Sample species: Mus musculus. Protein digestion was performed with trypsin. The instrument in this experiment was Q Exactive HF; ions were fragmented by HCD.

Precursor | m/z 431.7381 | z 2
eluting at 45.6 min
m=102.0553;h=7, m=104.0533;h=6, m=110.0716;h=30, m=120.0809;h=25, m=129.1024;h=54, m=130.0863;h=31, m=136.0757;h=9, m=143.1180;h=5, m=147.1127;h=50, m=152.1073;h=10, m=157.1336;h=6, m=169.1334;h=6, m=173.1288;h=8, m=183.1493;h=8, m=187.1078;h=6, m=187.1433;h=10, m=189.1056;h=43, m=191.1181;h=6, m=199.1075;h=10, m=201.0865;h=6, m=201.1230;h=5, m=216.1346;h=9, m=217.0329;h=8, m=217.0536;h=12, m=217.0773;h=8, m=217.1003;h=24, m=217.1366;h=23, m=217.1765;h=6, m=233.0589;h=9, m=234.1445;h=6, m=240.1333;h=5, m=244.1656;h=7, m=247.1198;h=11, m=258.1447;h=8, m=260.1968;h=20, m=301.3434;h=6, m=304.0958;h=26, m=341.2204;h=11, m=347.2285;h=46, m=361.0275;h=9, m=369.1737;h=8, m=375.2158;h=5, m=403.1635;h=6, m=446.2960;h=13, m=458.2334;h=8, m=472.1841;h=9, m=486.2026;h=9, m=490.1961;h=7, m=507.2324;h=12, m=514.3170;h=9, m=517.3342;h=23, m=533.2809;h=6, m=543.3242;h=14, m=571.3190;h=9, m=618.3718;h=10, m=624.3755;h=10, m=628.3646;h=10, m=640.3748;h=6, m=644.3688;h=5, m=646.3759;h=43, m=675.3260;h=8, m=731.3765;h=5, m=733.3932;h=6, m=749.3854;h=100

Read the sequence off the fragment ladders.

For the precursor at m/z 431.7381 in charge state 2+, the neutral mass is 861.462 Da.

y series read C-terminus first; origin at water plus a proton (19.018):
y1 147.1127: +128.0949 = K
y2 260.1968: +113.0841 = L/I
y3 347.2285: +87.0317 = S
y4 446.2960: +99.0675 = V
y5 517.3342: +71.0382 = A
y6 646.3759: +129.0417 = E
y7 749.3854: +103.0095 = C
Whole peptide (MH+) minus the last y ion: 113.08 = L/I

Matched to ICEAVSLK, 861.463 Da calc. The ladders do not distinguish L from I.

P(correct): 99%
What each peak is:
102.0553 → immonium E
129.1024 → y1-H2O
130.0863 → y1-NH3
147.1127 → y1
173.1288 → SL-CO internal
187.1078 → VS internal
189.1056 → a2
201.0865 → EA internal
201.1230 → SL internal
217.1003 → b2
233.0589 → CE internal
240.1333 → AVS-H2O internal
258.1447 → AVS internal
260.1968 → y2
304.0958 → CEA internal
347.2285 → y3
403.1635 → CEAV internal
446.2960 → y4
517.3342 → y5
628.3646 → y6-H2O
646.3759 → y6
731.3765 → y7-H2O
749.3854 → y7